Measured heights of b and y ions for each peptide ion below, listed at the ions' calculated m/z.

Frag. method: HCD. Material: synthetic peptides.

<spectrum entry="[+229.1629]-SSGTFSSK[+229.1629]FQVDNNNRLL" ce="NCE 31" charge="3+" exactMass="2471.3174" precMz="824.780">
<x>132.102 245.186 317.202 401.287 404.234 461.256 515.330 562.303 620.851 629.373 694.385 709.372 743.416 758.414 795.452 807.948 838.968 858.443 865.462 882.484 922.483 956.018 957.511 979.505 1006.542 1035.052 1036.526 1078.568 1085.570 1232.638</x>
<I>2 3 10 3 6 2 3 6 26 5 18 9 100 28 6 25 3 13 98 5 6 6 9 7 3 6 8 8 8 7</I>
<annotation>"y1" "y2" "b1" "y3" "b2" "b3" "y4" "b4" "b8++" "y5" "b9++" "b5" "y6" "b10++" "y11++" "b11++" "y12++" "y7" "b12++" "y13++" "b13++" "y14++" "y8" "b14++" "y15++" "y16++" "b15++" "y17++" "y9" "y10"</annotation>
</spectrum>

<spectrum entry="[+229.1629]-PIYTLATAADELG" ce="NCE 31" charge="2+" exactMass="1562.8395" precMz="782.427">
<x>189.123 440.307 603.370 704.418 817.502 888.539 989.587 1060.624 1131.661 1246.688 1375.731</x>
<I>31 29 22 43 76 100 49 20 37 27 24</I>
<annotation>"y2" "b2" "b3" "b4" "b5" "b6" "b7" "b8" "b9" "b10" "b11"</annotation>
</spectrum>

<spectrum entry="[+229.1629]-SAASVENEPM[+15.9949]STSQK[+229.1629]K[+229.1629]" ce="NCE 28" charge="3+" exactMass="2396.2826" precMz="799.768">
<x>317.202 367.270 376.276 388.239 431.300 459.276 525.340 546.308 568.856 645.377 690.900 733.534 755.421 774.419 812.442 876.964 888.462 948.624 970.014 1005.533 1011.514 1017.505 1041.051</x>
<I>6 4 10 5 5 10 7 7 4 14 100 5 7 19 20 13 7 4 7 5 7 40 6</I>
<annotation>"b1" "y2++" "y1" "b2" "y3++" "b3" "y5++" "b4" "y6++" "b5" "y8++" "y2" "y9++" "b6" "y10++" "y11++" "b7" "y4" "y13++" "y14++" "b15++" "b8" "y15++"</annotation>
</spectrum>

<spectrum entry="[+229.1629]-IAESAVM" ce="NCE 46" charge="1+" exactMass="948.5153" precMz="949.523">
<x>150.058 249.127 343.254 414.291 543.334 630.366 701.403 800.472</x>
<I>2 2 100 65 79 73 29 4</I>
<annotation>"y1" "y2" "b1" "b2" "b3" "b4" "b5" "b6"</annotation>
</spectrum>

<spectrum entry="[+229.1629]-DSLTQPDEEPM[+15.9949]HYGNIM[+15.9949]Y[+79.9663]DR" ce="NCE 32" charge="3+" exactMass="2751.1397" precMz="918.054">
<x>175.119 290.146 345.197 432.229 533.176 545.313 632.744 646.361 680.211 754.789 774.419 793.295 813.369 883.831 894.901 907.338 923.412 964.359 980.433 986.499 989.871 1036.975 1115.542 1127.423 1244.584 1264.482 1488.673 1508.570</x>
<I>28 5 12 10 8 22 27 28 8 47 100 6 15 2 8 6 3 35 6 38 4 2 20 25 54 7 6 3</I>
<annotation>"y1" "y2" "b1" "b2" "y3" "b3" "y9++" "b4" "y4" "y11++" "b5" "y5" "b12++" "y13++" "b13++" "y6" "b14++" "y7" "b15++" "b7" "y15++" "b16++" "b8" "y8" "b9" "y9" "b11" "y11"</annotation>
</spectrum>

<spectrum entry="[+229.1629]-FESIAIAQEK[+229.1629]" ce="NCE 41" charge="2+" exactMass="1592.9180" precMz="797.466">
<x>376.276 377.239 505.318 506.281 593.313 633.377 704.414 706.397 777.434 817.498 888.535 890.518 961.556 1001.619 1088.651 1089.614 1217.694</x>
<I>51 41 26 69 100 21 37 62 92 13 14 26 12 3 4 5 2</I>
<annotation>"y1" "b1" "y2" "b2" "b3" "y3" "y4" "b4" "b5" "y5" "y6" "b6" "b7" "y7" "y8" "b8" "y9"</annotation>
</spectrum>

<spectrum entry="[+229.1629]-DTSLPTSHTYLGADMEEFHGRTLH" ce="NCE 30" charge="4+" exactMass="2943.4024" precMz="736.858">
<x>156.077 269.161 345.197 360.699 434.233 498.754 533.277 534.780 583.331 585.304 628.796 646.361 666.835 671.979 686.309 700.990 720.390 723.377 750.338 751.888 787.407 806.880 844.461 844.920 867.458 888.412 910.440 930.452 931.493 938.936 974.962 996.501 1039.483 1125.544</x>
<I>100 8 11 17 11 11 13 19 36 42 18 49 14 6 6 4 28 26 28 11 7 20 15 33 17 29 7 18 24 23 10 12 7 6</I>
<annotation>"y1" "y2" "b1" "y6++" "y7++" "y8++" "b3" "b8++" "y5" "b9++" "y10++" "b4" "b10++" "y17+++" "y11++" "y18+++" "y6" "b11++" "y13++" "b12++" "b13++" "y14++" "b6" "b14++" "y7" "y15++" "b15++" "b23+++" "b7" "y16++" "b16++" "y8" "b17++" "y9"</annotation>
</spectrum>

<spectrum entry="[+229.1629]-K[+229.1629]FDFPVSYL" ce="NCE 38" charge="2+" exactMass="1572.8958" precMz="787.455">
<x>295.165 382.197 498.800 547.326 578.318 587.428 596.860 640.376 721.908 734.497 849.523 996.592 1093.645 1192.713 1279.745</x>
<I>14 2 83 100 5 14 74 52 5 5 50 21 5 7 5</I>
<annotation>"y2" "y3" "b4++" "b5++" "y5" "b1" "b6++" "b7++" "b8++" "b2" "b3" "b4" "b5" "b6" "b7"</annotation>
</spectrum>

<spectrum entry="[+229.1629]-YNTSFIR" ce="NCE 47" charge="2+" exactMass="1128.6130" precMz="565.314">
<x>175.119 288.203 393.234 435.271 507.276 522.303 608.324 623.351 695.356 737.394 842.425</x>
<I>100 12 38 6 43 9 40 9 41 7 4</I>
<annotation>"y1" "y2" "b1" "y3" "b2" "y4" "b3" "y5" "b4" "y6" "b5"</annotation>
</spectrum>